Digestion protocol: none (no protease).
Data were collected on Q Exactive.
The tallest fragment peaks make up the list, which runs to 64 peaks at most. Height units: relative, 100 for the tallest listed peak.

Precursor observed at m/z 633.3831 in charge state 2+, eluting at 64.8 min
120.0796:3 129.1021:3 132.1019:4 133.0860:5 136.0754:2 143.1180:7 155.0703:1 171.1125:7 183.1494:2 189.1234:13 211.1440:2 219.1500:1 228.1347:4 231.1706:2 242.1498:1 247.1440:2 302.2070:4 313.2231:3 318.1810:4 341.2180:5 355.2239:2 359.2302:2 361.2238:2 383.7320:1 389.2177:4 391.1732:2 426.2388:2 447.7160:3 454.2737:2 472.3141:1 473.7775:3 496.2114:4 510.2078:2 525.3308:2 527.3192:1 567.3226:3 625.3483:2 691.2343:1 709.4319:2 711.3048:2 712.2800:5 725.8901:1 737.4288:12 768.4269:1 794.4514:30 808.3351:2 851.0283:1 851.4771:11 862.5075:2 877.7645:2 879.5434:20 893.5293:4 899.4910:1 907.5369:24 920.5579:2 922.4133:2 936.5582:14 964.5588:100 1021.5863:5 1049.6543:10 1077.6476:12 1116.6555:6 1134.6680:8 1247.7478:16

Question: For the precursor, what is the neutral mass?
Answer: A neutral mass of 1264.752 Da follows from (m/z − 1.00728) × 2.

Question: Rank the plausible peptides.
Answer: APRELGLGLGLGL
Confidence in the match: 99%

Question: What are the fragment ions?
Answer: y1 +L (132.1019), y2 +G (189.1234), y3 +L (302.2070), y4 +G (359.2302), y5 +L (472.3141), b5 (567.3226), b7 +GL (737.4288), b8 +G (794.4514), b9 +L (907.5369), b9++ (454.2737), b10 +G (964.5588), b11 +L (1077.6476), b12 +G (1134.6680), y2-H2O (171.1125), y4-H2O (341.2180), b8-NH3++ (389.2177), b10-H2O++ (473.7775), b12-H2O (1116.6555), a7 (709.4319), a9 (879.5434), a10 (936.5582), a11 (1049.6543), GLG internal (228.1347)